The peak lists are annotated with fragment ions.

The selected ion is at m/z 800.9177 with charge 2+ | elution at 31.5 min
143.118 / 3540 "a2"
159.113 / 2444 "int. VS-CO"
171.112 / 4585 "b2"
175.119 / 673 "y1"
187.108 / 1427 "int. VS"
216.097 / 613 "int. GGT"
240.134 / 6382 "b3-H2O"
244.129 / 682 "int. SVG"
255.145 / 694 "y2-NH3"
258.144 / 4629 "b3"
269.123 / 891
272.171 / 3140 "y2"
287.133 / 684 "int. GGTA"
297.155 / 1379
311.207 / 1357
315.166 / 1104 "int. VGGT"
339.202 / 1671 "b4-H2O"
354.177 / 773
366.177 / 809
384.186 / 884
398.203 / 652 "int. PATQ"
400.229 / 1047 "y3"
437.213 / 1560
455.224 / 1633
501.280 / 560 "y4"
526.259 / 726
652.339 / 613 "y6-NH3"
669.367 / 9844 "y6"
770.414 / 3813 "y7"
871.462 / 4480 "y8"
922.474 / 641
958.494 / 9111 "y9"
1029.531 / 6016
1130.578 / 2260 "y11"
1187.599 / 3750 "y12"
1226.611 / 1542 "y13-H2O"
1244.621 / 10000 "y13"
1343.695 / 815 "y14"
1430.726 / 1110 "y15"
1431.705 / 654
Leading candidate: AVSVGGTASTTPATQPR (0.99)
Mods: none | Chemical formula: C66H113N21O25 | Monoisotopic mass: 1599.8216 Da | Protein's organism: Drosophila melanogaster | Measured neutral mass: 1599.821 Da | Residues the ladder does not order: A1-V2, T7-A8, P12-A13

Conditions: The biological material was derived from Drosophila melanogaster. Enzymatic digestion was performed using trypsin. Fragment spectra were generated by HCD and measured on Q Exactive.